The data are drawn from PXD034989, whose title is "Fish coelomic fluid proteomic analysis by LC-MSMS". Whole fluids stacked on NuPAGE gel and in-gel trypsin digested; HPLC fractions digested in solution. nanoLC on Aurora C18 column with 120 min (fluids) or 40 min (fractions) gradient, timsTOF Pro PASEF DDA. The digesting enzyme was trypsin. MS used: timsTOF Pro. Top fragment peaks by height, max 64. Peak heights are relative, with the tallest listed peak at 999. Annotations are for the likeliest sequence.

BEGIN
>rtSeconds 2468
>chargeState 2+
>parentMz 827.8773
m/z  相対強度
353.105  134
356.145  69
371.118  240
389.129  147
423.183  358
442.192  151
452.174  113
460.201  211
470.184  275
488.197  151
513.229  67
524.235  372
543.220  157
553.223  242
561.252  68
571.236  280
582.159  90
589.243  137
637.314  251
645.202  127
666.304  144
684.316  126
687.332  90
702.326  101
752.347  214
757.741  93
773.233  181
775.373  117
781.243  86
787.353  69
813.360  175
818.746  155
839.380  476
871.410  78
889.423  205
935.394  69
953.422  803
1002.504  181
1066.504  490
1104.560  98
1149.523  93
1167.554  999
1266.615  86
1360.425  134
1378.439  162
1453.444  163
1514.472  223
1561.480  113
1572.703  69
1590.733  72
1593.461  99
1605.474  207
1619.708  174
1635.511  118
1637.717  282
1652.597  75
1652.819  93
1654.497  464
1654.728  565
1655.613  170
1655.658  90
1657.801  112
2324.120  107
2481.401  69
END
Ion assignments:
m/z 423.18: y3 +EM(+15.99)K
m/z 524.24: y4 +T
m/z 637.31: y5 +L
m/z 752.35: y6 +D
m/z 839.38: y7 +S
m/z 953.42: y8 +N
m/z 1066.50: y9 +L
m/z 1167.55: y10 +T
m/z 1266.62: y11 +V
m/z 389.13: b4
m/z 488.20: b5 +V
m/z 589.24: b6 +T
m/z 702.33: b7 +L
m/z 889.42: y8-CH4SO
m/z 1002.50: y9-CH4SO
m/z 371.12: b4-H2O
m/z 470.18: b5-H2O
m/z 571.24: b6-H2O
m/z 684.32: b7-H2O
m/z 460.20: a5
m/z 561.25: a6
Leading candidate: EGDSVTLNSDLTEM(+15.99)K (very strong)
PTMs: oxidation on M14
Chemical formula: C66H111N17O30S
Error: -0.2 ppm
Intensity explained: 50%